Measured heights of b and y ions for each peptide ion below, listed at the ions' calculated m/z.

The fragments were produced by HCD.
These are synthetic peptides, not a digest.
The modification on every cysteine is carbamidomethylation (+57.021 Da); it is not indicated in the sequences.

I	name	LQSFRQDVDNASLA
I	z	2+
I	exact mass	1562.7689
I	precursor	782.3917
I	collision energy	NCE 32
peak,Product m/z,Rel. Int. %,annotation
1,203.139,61,y2
2,242.150,100,b2
3,290.171,13,y3
4,329.182,13,b3
5,361.208,4,y4
6,438.222,12,b7(2+)
7,487.756,9,b8(2+)
8,545.270,43,b9(2+)
9,602.291,51,b10(2+)
10,632.352,18,b5
11,637.810,78,b11(2+)
12,681.326,11,b12(2+)
13,760.410,9,b6
14,875.437,77,b7
15,974.505,63,b8
16,1088.533,7,y10
17,1089.532,96,b9
18,1203.575,42,b10
19,1235.601,4,y11
20,1274.612,36,b11
21,1322.634,34,y12
22,1361.644,42,b12

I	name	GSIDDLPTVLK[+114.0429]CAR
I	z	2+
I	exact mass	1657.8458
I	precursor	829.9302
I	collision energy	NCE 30
peak,Product m/z,Rel. Int. %,annotation
1,175.119,2,y1
2,258.145,2,b3
3,373.172,4,b4
4,406.187,5,y3
5,488.199,9,b5
6,529.792,12,y8(2+)
7,586.334,3,y9(2+)
8,601.283,4,b6
9,648.325,5,y4
10,761.409,12,y5
11,801.419,1,y13(2+)
12,860.477,5,y6
13,961.525,7,y7
14,1058.578,100,y8
15,1171.662,6,y9
16,1286.688,4,y10
17,1401.715,3,y11

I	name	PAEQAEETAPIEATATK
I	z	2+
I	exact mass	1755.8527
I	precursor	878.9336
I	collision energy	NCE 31
peak,Product m/z,Rel. Int. %,annotation
1,147.113,7,y1
2,169.097,47,b2
3,248.160,22,y2
4,298.140,64,b3
5,319.198,15,y3
6,420.245,22,y4
7,426.198,50,b4
8,491.282,24,y5
9,497.235,36,b5
10,620.325,20,y6
11,626.278,29,b6
12,755.321,21,b7
13,830.462,100,y8
14,856.368,14,b8
15,901.499,46,y9
16,927.405,26,b9
17,1002.547,61,y10
18,1131.589,40,y11
19,1260.632,42,y12
20,1331.669,36,y13
21,1459.728,9,y14
22,1588.770,5,y15

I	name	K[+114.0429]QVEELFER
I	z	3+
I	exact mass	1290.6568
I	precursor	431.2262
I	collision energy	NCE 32
peak,Product m/z,Rel. Int. %,annotation
1,175.119,27,y1
2,226.119,8,y3(2+)
3,282.661,2,y4(2+)
4,304.162,29,y2
5,371.204,23,b2
6,451.230,100,y3
7,470.272,24,b3
8,564.314,39,y4
9,599.315,12,b4
10,693.357,33,y5
11,728.357,17,b5
12,822.399,16,y6
13,841.441,2,b6
14,921.468,5,y7

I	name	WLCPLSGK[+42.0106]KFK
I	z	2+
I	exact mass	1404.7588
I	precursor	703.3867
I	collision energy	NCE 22
peak,Product m/z,Rel. Int. %,annotation
1,147.113,1,y1
2,294.181,4,y2
3,300.171,23,b2
4,422.276,1,y3
5,460.201,42,b3
6,473.790,3,y8(2+)
7,553.805,100,y9(2+)
8,610.347,12,y10(2+)
9,630.334,3,b10(2+)
10,649.403,4,y5
11,670.338,3,b5
12,736.435,6,y6
13,946.572,77,y8
14,984.497,3,b8
15,1106.603,35,y9
16,1112.592,3,b9
17,1219.687,1,y10
18,1259.661,3,b10

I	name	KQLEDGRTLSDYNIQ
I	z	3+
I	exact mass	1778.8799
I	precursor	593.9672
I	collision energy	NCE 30
peak,Product m/z,Rel. Int. %,annotation
1,147.076,100,y1
2,257.161,6,b2
3,260.160,16,y2
4,370.245,11,b3
5,499.287,4,b4
6,521.288,4,b9(2+)
7,564.804,4,b10(2+)
8,614.314,9,b5
9,622.318,50,b11(2+)
10,703.849,26,b12(2+)
11,760.871,80,b13(2+)
12,762.370,8,y13(2+)
13,817.413,10,b14(2+)
14,852.410,1,y7
15,1041.569,3,b9
16,1243.628,3,b11
17,1406.691,2,b12
18,1520.734,4,b13